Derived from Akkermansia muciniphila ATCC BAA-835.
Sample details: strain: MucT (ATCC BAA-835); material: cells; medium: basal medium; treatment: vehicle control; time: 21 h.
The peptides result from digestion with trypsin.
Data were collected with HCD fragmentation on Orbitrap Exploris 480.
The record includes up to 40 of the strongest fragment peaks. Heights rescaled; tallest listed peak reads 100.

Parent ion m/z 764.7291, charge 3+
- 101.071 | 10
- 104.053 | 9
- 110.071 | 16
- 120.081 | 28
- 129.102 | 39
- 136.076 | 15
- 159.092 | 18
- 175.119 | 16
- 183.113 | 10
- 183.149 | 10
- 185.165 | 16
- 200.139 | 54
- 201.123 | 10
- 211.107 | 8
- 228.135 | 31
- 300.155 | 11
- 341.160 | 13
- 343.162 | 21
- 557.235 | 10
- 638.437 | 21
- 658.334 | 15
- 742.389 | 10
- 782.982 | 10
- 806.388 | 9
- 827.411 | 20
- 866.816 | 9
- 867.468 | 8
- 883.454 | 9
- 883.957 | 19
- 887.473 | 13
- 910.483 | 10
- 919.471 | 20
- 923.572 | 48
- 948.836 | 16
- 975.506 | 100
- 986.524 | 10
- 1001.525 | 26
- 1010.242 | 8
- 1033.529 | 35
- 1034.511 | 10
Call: NLDLALSQIQKDFGENAIM(+15.99)R (strong, 90%)
Calculated monoisotopic mass: 2291.1580 Da
Precursor error: +3.3 ppm
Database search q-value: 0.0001
Taxon: Akkermansia muciniphila
Measured neutral mass: 2291.165 Da
Residues whose order the peaks leave open: N1-L2, L4-A5, L6-F13, G14-M19
Ions assigned:
101.071  immonium Q
104.053  immonium M
120.081  immonium F
175.119  y1
200.139  a2
211.107  b2-NH3
228.135  b2
300.155  int(DLA)
343.162  b3
742.389  y7-CH4SO
806.388  y7
883.454  y15(2+)
975.506  y17(2+)